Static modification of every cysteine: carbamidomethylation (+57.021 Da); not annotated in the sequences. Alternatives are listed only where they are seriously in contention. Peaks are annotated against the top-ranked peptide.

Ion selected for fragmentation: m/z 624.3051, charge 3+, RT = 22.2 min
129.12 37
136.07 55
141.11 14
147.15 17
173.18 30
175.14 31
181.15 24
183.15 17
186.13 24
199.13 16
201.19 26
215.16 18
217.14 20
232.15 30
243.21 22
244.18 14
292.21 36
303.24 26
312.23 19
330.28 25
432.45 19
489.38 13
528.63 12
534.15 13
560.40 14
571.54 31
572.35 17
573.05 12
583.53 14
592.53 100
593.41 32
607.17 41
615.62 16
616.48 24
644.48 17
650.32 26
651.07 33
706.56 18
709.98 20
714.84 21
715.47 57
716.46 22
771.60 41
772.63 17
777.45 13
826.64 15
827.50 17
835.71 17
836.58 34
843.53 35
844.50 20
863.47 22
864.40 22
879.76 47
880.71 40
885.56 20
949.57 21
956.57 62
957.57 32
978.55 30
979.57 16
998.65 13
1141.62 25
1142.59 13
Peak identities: 175.14 -> y1; 303.24 -> y2; 560.40 -> y4; 863.47 -> y7; 978.55 -> y8; 1141.62 -> y9; 571.54 -> y9++; 607.17 -> y10++; 650.32 -> y11++; 714.84 -> y12++; 771.60 -> y13++; 879.76 -> y15++; 201.19 -> b2; 330.28 -> b3; 183.15 -> b2-H2O; 312.23 -> b3-H2O; 173.18 -> a2; 432.45 -> y3 or y7++; 136.07 -> imm Y; 979.57 -> y8 13C; 1142.59 -> y9 13C
Sequence: ISELESAYDSSEKEKR
ID confidence: confident, 99%
Modified residues: none
Chemical formula: C78H127N21O32
Matched intensity: 35%
Bonds covered: 12 of 15
Source protein: Uncharacterized protein (A0A913WWE5)
Position in protein: 653-668
Species: Exaiptasia diaphana
Residues whose order the peaks leave open: S10-E12, K13-E14

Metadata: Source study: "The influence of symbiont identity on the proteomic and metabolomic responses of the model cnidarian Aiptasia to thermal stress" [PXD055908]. The sample material stems from Exaiptasia diaphana. The sample: material: host tissue fraction (symbionts removed). Proteolysis was carried out with trypsin. Instrument: Orbitrap Fusion Lumos, HCD. Fragment masses are of low resolution, good to about 0.5 m/z.